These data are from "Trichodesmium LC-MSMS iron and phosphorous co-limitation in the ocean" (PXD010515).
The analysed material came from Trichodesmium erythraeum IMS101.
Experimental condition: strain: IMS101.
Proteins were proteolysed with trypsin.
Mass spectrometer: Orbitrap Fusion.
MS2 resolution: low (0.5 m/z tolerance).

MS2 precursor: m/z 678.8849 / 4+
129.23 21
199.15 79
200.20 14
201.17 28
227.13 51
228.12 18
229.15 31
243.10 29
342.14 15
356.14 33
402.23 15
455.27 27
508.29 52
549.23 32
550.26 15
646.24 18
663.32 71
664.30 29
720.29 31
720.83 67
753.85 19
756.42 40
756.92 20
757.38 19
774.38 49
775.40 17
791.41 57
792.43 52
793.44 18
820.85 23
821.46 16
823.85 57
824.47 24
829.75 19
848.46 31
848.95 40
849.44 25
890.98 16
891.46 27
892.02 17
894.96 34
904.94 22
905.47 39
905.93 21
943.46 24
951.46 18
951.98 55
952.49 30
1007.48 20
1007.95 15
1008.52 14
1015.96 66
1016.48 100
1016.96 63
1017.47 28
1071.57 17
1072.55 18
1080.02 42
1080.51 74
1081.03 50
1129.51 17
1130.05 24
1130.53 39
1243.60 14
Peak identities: 402.23 = y3 +NLR | 549.23 = y4 +F | 663.32 = y5 +N | 791.41 = y6 +Q | 756.42 = y13++ | 820.85 = y14++ +E | 894.96 = y15++ +F | 951.98 = y16++ +N | 1016.48 = y17++ +E | 1080.51 = y18++ +K | 1130.05 = y19++ +V | 1243.60 = y21++ +EV | 829.75 = y21+++ | 227.13 = b2 +LL | 356.14 = b3 +E | 455.27 = b4 +V | 342.14 = b6++ +VK | 1072.55 = b9 +ENF | 848.95 = b15++ | 905.47 = b16++ +I | 646.24 = y5-NH3 | 774.38 = y6-NH3 | 952.49 = b17-H2O++ | 199.15 = a2 | 550.26 = y4 iso1 | 664.30 = y5 iso1 | 775.40 = y6-NH3 iso1
Likeliest peptide: LLEVVKENFELRPAGIIQNFNLR
Estimated confidence: 0.99
Also possible: none
Calculated mass: 2711.5123 Da; Explained intensity: 48%; Bonds covered: 15 of 22; From protein: S-adenosylmethionine synthase (metK, Q10VU5); Residues: 347-369; Protein's organism: Trichodesmium erythraeum